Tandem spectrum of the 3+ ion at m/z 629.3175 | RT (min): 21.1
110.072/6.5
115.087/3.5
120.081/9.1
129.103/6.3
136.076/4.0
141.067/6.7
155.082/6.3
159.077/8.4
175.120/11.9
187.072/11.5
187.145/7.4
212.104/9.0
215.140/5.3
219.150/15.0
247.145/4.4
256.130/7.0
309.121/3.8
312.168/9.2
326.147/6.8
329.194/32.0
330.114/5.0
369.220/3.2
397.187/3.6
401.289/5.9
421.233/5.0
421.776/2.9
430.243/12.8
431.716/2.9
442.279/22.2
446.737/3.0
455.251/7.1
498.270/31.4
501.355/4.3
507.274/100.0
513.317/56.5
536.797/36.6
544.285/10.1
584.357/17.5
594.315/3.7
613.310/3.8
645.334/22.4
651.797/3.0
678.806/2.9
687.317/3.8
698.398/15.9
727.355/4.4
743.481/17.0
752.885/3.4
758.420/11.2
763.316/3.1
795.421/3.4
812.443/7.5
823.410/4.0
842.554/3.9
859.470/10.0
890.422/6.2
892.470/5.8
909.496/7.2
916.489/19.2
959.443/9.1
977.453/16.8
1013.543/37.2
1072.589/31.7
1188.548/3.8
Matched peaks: 175.120 [y1], 329.194 [y3], 442.279 [y4], 513.317 [y5], 584.357 [y6], 698.398 [y7], 812.443 [y8], 909.496 [y9], 455.251 [y9^2], 215.140 [b2], 613.310 [b5], 727.355 [b6], 890.422 [b7], 977.453 [b8], 1188.548 [b10], 651.797 [b11^2], 687.317 [b12^2], 312.168 [y3-NH3], 795.421 [y8-NH3], 892.470 [y9-NH3], 446.737 [y9-NH3^2], 959.443 [b8-H2O], 678.806 [b12-NH3^2], 187.145 [a2], 326.147 [internal-PNN], 397.187 [internal-PNNA], 110.072 [imm H], 120.081 [imm F], 136.076 [imm Y]
Assignment: LTNFHNYSPNNAALPGR
Estimated probability: 99%
Elemental formula: C83H124N26O25 | Precursor mass error: +4.0 ppm | Share of listed intensity explained: 39% | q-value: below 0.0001 | Protein's organism: Nitratidesulfovibrio vulgaris | Precursor neutral mass: 1884.931 Da | Order not fixed by the main ion series: L1-T2, N3-H5, P15-G16

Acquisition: Species listed for the study: Nitratidesulfovibrio vulgaris str. Hildenborough and Methanococcus maripaludis S2. Conditions of this sample: material: whole cells; medium: CCMA medium, anaerobic, 37 °C; time: stationary phase. enzyme=trypsin. Fragmentation by HCD; spectra measured on Orbitrap Exploris 480.